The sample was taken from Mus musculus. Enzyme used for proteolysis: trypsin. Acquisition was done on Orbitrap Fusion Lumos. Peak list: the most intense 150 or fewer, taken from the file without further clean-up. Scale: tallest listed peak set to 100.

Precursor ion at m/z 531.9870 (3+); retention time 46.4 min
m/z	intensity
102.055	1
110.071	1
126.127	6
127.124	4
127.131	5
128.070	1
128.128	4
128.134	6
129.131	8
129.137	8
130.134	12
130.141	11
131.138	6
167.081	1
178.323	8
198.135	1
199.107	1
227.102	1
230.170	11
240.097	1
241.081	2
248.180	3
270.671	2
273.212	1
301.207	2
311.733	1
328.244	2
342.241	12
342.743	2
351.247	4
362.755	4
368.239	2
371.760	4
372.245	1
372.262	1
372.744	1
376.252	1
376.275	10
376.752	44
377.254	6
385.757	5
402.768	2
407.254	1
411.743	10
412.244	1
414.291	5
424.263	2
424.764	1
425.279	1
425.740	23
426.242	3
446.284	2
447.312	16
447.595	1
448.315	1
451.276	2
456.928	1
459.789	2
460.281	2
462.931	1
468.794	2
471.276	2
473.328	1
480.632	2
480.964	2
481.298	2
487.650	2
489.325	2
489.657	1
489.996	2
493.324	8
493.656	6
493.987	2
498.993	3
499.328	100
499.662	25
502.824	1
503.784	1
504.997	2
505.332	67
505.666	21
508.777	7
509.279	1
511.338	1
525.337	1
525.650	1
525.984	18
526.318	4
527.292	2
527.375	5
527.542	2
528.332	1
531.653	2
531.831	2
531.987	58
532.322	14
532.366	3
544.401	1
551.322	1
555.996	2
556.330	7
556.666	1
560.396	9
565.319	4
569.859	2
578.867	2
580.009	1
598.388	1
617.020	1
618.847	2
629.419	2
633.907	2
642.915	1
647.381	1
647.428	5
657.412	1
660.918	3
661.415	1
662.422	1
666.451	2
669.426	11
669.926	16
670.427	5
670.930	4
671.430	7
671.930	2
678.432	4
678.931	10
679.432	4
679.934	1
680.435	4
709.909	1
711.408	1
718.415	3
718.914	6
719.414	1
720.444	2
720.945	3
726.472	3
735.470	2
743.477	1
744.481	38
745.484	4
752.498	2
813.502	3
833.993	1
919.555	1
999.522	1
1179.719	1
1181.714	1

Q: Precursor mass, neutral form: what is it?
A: Using (m/z − 1.00728) × 3, the mass is 1592.939 Da.

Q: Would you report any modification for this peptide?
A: Yes, the peptide carries a TMT 6/10/11-plex tag on the N-terminus, phosphorylation on S5 and a TMT 6/10/11-plex tag on K10.

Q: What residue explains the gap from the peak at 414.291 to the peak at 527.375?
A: Gap: 113.084 | Match: leucine or isoleucine (L/I) | Residue mass: 113.084

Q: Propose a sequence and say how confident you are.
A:
  (tmt)-ALIRS(ph)PSLAK(tmt) (near certain)

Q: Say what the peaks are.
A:
  376.275 y(1)
  447.312 y(2)
  560.396 y(3)
  647.428 y(4)
  744.481 y(5)
  372.744 y(5) 2+
  647.381 y(9) 2+
  301.207 b(1)
  414.291 b(2)
  527.375 b(3)
  342.241 b(4) 2+
  425.740 b(5) 2+
  629.419 y(4)-H2O
  726.472 y(5)-H2O
  813.502 y(6)-H3PO4
  407.254 y(6)-H3PO4 2+
  598.388 y(9)-H3PO4 2+
  666.451 b(4)-NH3
  752.498 b(5)-H3PO4
  376.752 b(5)-H3PO4 2+
  425.279 b(6)-H3PO4 2+
  468.794 b(7)-H3PO4 2+
  508.777 b(7)-H2O 2+
  525.337 b(8)-H3PO4 2+
  565.319 b(8)-H2O 2+
  273.212 a(1)
  499.328 precursor-H3PO4 3+
  525.984 precursor-H2O 3+
  531.987 precursor 3+
  230.170 intact tag
  126.127 reporter
  127.124 reporter
  127.131 reporter
  128.128 reporter
  128.134 reporter
  129.131 reporter
  129.137 reporter
  130.134 reporter
  130.141 reporter
  131.138 reporter
  342.743 b(4) 2+ 13C
  377.254 b(5)-H3PO4 2+ 13C
  426.242 b(5) 2+ 13C
  448.315 y(2) 13C
  499.662 precursor-H3PO4 3+ 13C
  509.279 b(7)-H2O 2+ 13C
  526.318 precursor-H2O 3+ 13C
  532.322 precursor 3+ 13C
  745.484 y(5) 13C